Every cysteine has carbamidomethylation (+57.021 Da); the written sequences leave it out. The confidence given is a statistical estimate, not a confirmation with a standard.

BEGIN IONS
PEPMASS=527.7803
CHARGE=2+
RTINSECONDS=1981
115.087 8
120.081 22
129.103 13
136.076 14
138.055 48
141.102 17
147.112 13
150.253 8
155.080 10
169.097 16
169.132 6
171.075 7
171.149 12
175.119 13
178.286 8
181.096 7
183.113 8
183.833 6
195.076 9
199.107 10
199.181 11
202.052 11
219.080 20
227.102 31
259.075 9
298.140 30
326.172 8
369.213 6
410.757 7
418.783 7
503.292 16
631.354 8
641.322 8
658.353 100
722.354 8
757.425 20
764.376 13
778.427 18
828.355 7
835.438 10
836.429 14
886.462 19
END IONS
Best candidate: APEVPTEGVR, 90%
PTMs: none; Formula: C45H75N13O16; Calculated monoisotopic mass: 1053.5455 Da; Explained intensity: 36%; Protein match: Ras and Rab interactor-like protein (RINL, Q6ZS11); Species: Homo sapiens; Observed mass: 1053.546 Da
Ions assigned: 175.119 is y1, 658.353 is y6, 757.425 is y7, 886.462 is y8, 169.097 is b2, 298.140 is b3, 641.322 is y6-NH3, 141.102 is a2, 326.172 is internal PEV

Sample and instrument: The biological source of the sample is Homo sapiens. Sample conditions: strain: OSU-CLL; material: cells; treatment: alkyne-tagged analog 19; time: 2 h; extract: click-chemistry biotin azide streptavidin pull-down, tryptic digest. The proteins were cleaved with trypsin. Spectra from Orbitrap Fusion Lumos, fragmentation method HCD.